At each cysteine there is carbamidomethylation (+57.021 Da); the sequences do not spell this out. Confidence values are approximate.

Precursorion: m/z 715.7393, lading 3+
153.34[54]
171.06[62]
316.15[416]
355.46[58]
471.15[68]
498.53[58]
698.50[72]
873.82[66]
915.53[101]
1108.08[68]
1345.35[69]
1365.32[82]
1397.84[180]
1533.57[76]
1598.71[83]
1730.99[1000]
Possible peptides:
#1 SDLVGYLAGIGLLAESVGVRR 60%
Observed mass: 2144.196 Da
Interpreted peaks:
1397.84 → y14
1730.99 → y17
915.53 → y18^2+
316.15 → b3

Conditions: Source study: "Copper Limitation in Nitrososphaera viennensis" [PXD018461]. Sample origin: Nitrososphaera viennensis EN76. The sample: strain: EN76; material: cells; treatment: copper limitation (TETA chelator); time: 13 days; extract: TRIzol protein extract. For digestion, trypsin was used. Tandem mass spectra were obtained on Q Exactive Plus. Peaks come from MaxQuant's processed lists, in which most multiply charged fragments are given as 1+.